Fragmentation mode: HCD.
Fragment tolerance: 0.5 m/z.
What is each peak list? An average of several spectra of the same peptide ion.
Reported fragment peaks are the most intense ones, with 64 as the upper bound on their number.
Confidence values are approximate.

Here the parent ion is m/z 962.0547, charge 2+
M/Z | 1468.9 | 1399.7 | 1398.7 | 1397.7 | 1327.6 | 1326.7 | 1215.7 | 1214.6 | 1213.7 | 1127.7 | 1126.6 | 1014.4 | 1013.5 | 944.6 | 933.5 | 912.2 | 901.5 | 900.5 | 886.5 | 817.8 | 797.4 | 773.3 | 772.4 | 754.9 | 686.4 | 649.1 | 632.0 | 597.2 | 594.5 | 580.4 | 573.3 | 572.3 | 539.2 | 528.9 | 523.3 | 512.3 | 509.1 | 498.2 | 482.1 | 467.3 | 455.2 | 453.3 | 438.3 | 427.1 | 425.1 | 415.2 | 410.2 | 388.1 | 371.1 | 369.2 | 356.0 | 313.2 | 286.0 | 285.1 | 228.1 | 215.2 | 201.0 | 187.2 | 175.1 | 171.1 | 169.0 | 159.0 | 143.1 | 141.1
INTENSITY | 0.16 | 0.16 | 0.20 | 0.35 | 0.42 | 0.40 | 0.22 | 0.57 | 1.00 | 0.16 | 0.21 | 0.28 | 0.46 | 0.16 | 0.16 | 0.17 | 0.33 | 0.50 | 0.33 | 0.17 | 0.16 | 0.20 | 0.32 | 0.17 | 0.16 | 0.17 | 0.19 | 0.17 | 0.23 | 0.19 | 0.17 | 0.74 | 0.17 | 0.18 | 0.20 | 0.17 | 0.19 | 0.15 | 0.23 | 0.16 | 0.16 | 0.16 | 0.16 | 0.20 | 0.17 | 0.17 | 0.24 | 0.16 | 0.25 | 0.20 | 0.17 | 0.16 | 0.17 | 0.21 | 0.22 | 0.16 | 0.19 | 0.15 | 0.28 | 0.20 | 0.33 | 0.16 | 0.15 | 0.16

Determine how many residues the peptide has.
20 residues.

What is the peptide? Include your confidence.
VAGLNAAISLIQSLPSAAAR 99%

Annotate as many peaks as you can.
y1 at 175.1; y4 at 388.1; y6 at 572.3; y8 at 772.4; y9 at 900.5; y10 at 1013.5; y11 at 1126.6; y12 at 1213.7; y13 at 1326.7; y14 at 1397.7; y15 at 1468.9; b2 at 171.1; b3 at 228.1; b5 at 455.2; b7 at 597.2; b9 at 797.4; y4-17 at 371.1; b5-17 at 438.3; b7-17 at 580.4; a2 at 143.1; a4 at 313.2; a5 at 427.1; a6 or y10-18^2 at 498.2; y6 M+1 at 573.3; y8 M+1 at 773.3; y9 M+1 at 901.5; y10 M+1 at 1014.4; y11 M+1 at 1127.7; y12 M+1 at 1214.6; y13 M+1 at 1327.6; y14 M+1 at 1398.7

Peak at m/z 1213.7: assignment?
mz=1213.7; ion=y12; description=the last 12 residues (SLIQSLPSAAAR), charge 1+